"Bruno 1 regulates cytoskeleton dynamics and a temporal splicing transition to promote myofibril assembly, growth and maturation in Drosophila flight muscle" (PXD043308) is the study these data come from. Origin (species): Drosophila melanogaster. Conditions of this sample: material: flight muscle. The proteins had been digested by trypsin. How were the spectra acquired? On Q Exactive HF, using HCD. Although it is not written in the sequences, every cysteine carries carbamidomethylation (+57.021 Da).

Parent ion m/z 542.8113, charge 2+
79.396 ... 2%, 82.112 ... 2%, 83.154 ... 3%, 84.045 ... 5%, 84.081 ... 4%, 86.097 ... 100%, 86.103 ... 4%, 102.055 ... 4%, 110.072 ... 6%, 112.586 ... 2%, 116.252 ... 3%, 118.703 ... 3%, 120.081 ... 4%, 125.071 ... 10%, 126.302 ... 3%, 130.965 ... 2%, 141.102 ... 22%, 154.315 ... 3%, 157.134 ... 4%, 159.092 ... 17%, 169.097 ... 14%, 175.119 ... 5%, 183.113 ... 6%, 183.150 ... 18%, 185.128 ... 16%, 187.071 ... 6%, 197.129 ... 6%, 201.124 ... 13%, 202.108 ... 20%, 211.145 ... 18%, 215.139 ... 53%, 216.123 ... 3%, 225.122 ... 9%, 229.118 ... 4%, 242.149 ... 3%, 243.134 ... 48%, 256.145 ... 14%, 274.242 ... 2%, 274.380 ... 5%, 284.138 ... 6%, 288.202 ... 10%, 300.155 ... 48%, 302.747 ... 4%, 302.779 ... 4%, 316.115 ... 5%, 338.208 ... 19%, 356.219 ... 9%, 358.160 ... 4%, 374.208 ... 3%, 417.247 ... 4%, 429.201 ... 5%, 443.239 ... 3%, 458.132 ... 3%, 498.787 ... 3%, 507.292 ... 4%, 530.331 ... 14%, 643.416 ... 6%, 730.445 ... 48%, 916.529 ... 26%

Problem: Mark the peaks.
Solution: 175.12 -> y1+ | 288.20 -> y2+ | 417.25 -> y3+ | 530.33 -> y4+ | 643.42 -> y5+ | 730.45 -> y6+ | 916.53 -> y7+ | 507.29 -> y8++ | 169.10 -> b2+ | 498.79 -> y8-NH3++ | 141.10 -> a2+ | 338.21 -> internal LLE-H2O | 356.22 -> internal LLE | 84.05 -> immonium E-H2O | 86.10 -> immonium L/I | 102.06 -> immonium E | 159.09 -> immonium W

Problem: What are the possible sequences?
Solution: APWSLLELR
Certainty: firm